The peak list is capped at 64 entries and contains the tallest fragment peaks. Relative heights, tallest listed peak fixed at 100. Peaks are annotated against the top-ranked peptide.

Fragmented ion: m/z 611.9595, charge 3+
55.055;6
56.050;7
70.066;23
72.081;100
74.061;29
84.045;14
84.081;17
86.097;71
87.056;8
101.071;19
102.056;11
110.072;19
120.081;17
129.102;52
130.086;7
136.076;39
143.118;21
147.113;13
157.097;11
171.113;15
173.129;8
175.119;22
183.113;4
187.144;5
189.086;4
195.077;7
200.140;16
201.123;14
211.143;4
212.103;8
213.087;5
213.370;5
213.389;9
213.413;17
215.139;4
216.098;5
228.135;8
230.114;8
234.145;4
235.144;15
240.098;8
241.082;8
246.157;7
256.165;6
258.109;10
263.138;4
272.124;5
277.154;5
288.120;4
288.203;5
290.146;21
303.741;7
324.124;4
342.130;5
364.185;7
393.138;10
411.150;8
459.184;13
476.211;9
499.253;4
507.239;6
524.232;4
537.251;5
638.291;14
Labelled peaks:
y(1): 175.12
y(2): 290.15
y(4): 476.21
y(9)^2+: 507.24
b(2): 258.11
y(4)-NH3: 459.18
b(2)-H2O: 240.10
b(2)-NH3: 241.08
b(3)-NH3: 342.13
a(1): 101.07
a(2): 230.11
internal SL-CO: 173.13
internal SL-H2O: 183.11
internal TS: 189.09
internal SL: 201.12
internal YV-CO: 235.14
internal YV: 263.14
internal LY: 277.15
internal TGE: 288.12
internal SLY: 364.19
V immonium: 72.08
T immonium: 74.06
E-H2O immonium: 84.05
L/I immonium: 86.10
E immonium: 102.06
H immonium: 110.07
Y immonium: 136.08
Peptide call: QETSLYVTGEIHADDR, probability 90%
Mods: none
Share of listed intensity explained: 56%
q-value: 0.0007
Protein: Asparagine--tRNA ligase (asnS, A0A3F3H614)
Measured neutral mass: 1832.857 Da
Order taken from the database: Q1-E2, T3-V7, T8-H12, A13-D14

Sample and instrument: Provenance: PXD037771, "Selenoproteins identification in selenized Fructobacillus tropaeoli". The material is from Fructobacillus tropaeoli. The sample: strain: CRL 2034; material: cell-free extract; medium: MRSf; time: 24 h growth; extract: size-exclusion chromatography selenium peak fraction, trypsin digest. The proteins underwent trypsin digestion. The instrument in this experiment was Q Exactive HF; ions were fragmented by HCD.